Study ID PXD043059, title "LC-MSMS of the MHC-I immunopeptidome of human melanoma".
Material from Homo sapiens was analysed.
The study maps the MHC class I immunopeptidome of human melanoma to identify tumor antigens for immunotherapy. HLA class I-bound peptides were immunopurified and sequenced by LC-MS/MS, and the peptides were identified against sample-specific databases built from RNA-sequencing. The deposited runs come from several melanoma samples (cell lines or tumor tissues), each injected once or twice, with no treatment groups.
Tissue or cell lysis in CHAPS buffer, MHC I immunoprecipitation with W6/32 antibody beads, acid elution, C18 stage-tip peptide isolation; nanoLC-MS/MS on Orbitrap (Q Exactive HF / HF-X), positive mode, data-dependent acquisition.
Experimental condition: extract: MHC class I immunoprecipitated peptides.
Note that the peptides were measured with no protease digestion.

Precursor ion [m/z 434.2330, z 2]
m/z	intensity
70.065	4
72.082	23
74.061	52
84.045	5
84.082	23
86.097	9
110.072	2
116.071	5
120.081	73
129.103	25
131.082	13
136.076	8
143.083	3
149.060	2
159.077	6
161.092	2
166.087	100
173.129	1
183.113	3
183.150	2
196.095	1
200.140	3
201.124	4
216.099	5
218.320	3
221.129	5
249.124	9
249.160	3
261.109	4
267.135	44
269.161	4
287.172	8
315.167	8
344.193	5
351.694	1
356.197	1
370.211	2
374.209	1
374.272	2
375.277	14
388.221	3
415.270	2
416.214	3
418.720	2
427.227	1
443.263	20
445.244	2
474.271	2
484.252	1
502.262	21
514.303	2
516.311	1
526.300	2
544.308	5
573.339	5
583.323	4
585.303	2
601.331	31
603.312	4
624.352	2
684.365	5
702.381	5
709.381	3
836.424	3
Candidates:
1) SAKSGAVTF [0.98]
Modified residues: none
Molecular formula: C38H62N10O13
Share of listed intensity explained: 74%
Cleavages seen: 5 of 8
Taxon: Homo sapiens
Precursor neutral mass: 866.451 Da
Order taken from the database: S1-A2, S4-A6
Ion assignments: y1 (166.087); immonium F (120.081); immonium T (74.061); y2 (267.135); b7 (601.331); immonium V (72.082); immonium K-17 (84.082); b6 (502.262); a2 (131.082); y2-18 (249.124); b3 (287.172); int SGAV (315.167); b2 (159.077); a7 (573.339); b8-18 (684.365); int SGA (216.099); b8 (702.381); int AKSG (344.193); b7-18 (583.323); int VT (201.124); b3-18 (269.161); int VT-18 (183.113); int AK (200.140); a6 (474.271); b8^2 (351.694); b6-18 (484.252); int VT-28 (173.129); b4-18 (356.197)